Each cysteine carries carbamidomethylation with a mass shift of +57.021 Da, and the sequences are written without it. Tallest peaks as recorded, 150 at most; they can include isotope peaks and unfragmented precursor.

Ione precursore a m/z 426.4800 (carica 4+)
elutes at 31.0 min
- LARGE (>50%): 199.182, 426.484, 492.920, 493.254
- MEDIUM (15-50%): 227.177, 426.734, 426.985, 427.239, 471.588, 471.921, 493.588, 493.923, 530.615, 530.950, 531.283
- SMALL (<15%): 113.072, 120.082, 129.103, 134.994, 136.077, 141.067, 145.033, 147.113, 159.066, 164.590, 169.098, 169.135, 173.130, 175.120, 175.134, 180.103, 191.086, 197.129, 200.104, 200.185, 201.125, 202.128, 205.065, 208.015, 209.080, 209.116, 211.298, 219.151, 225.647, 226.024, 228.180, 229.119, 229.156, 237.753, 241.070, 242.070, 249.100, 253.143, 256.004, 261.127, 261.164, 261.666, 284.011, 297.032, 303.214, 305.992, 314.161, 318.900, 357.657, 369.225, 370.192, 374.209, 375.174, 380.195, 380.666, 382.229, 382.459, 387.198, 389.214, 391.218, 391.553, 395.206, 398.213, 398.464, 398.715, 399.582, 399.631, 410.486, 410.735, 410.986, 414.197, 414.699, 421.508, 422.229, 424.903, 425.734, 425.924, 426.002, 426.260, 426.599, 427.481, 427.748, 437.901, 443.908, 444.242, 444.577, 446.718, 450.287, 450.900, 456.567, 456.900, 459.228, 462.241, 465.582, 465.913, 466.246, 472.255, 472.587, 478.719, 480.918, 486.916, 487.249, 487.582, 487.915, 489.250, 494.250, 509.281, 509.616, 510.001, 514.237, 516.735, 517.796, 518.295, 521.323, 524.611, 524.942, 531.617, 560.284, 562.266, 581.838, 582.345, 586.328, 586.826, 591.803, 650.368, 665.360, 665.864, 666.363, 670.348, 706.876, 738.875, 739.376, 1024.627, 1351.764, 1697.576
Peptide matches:
#1 LIM(ox)GTHRDLEAFKR (good)
Calculated mass: 1701.8985 Da | Precursor error: -4.4 ppm | Matched intensity: 74% | Protein's organism: Homo sapiens | Neutral mass: 1701.891 Da | Stretches of unproven order: G4-T5, R7-D8
What each peak is: 492.92 is y12 3+ | 199.18 is a2 | 493.25 is y12 3+ M+1 | 426.48 is precursor 4+ | 493.59 is y12 3+ M+2 | 426.73 is precursor 4+ M+1 | 530.95 is y13 3+ M+1 | 530.62 is y13 3+ | 426.99 is precursor 4+ M+2 | 427.24 is precursor 4+ M+3 | 227.18 is b2 | 493.92 is y12 3+ M+3 | 531.28 is y13 3+ M+2 | 175.12 is y1 | 443.91 is y11 3+ | 444.24 is y11 3+ M+1 | 200.19 is a2 M+1 | 261.16 is y4 2+ | 531.62 is y13 3+ M+3 | 665.36 is y11 2+ | 444.58 is y11 3+ M+2 | 665.86 is y11 2+ M+1 | 521.32 is y4 | 201.13 is int. DL-CO | 410.49 is precursor-CH4SO 4+ | 398.46 is y13 4+ M+1 | 509.28 is y8-NH3 2+ | 398.21 is y13 4+ | 410.74 is precursor-CH4SO 4+ M+1 | 410.99 is precursor-CH4SO 4+ M+2 | 398.72 is y13 4+ M+2 | 738.88 is y12 2+ | 120.08 is Imm-F | 739.38 is y12 2+ M+1 | 228.18 is b2 M+1 | 666.36 is y11 2+ M+2 | 303.21 is y2 | 205.07 is int. M(ox)G | 586.33 is y9 2+ | 229.12 is int. DL | 450.29 is y3 | 422.23 is precursor-NH3 4+ | 650.37 is y5 | 382.23 is y6 2+ | 261.67 is y4 2+ M+1 | 261.13 is int. IM(ox) | 391.22 is y9 3+ | 706.88 is y12-CH4SO 2+ | 374.21 is b3 | 591.80 is b10 2+ | 225.65 is y3 2+ | 517.80 is y8 2+ | 391.55 is y9 3+ M+1 | 314.16 is b8 3+ | 518.30 is y8 2+ M+1 | 202.13 is int. DL-CO M+1

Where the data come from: Sample organism: Homo sapiens. The protein sample was treated with trypsin for digestion. Fragmentation method: HCD.